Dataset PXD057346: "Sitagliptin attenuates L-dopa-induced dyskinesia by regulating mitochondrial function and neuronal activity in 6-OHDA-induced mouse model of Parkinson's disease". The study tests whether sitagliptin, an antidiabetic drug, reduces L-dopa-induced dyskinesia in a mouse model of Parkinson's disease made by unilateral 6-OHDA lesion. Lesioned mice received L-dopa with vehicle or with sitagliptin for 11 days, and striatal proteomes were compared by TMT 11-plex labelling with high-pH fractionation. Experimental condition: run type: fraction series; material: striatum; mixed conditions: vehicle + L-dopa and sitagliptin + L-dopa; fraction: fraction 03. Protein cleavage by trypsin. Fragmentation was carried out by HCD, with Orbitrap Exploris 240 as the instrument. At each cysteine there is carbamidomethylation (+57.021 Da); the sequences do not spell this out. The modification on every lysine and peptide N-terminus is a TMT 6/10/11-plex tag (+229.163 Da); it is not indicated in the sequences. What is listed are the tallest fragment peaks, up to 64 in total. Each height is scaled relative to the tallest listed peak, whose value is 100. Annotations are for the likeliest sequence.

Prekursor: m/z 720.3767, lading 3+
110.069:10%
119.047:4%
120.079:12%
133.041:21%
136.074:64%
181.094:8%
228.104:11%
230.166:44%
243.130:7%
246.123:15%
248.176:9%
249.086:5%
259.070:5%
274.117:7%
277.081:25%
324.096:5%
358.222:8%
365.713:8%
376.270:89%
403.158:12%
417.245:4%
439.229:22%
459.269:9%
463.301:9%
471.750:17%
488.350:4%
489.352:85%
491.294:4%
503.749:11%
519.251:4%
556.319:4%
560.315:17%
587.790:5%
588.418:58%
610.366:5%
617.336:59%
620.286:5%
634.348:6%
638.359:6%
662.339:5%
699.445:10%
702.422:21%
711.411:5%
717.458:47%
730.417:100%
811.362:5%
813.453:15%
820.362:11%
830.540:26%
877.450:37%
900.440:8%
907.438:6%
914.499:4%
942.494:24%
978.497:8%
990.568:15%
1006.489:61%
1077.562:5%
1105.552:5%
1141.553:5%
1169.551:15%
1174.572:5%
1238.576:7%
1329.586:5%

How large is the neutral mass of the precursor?
2158.108 Da, i.e. (m/z − 1.00728) × 3.

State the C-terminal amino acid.
K, lysine.

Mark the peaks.
376.27 y1, 489.35 y2, 588.42 y3, 717.46 y4, 830.54 y5, 990.57 y6, 358.22 b1, 459.27 b2, 560.32 b3, 617.34 b4, 730.42 b5, 877.45 b6, 1006.49 b7, 1169.55 b8, 1329.59 b9, 699.45 y4-18, 813.45 b6-64, 942.49 b7-64, 1105.55 b8-64, 702.42 a5, 978.50 a7, 1141.55 a8, 243.13 int. LE, 246.12 int. CL-28, 249.09 int. M[+15.9949]E-28, 259.07 int. M[+15.9949]E-18, 274.12 int. CL, 277.08 int. M[+15.9949]E, 324.10 int. YC, 403.16 int. CLE, 133.04 imm. C(cam), 136.07 imm. Y, 230.17 whole tag

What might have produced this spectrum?
- QTTGLM[+15.9949]EYCLEVIK, probability 0.99

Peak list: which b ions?
b1, b2, b3, b4, b5, b6, b7, b8 and b9.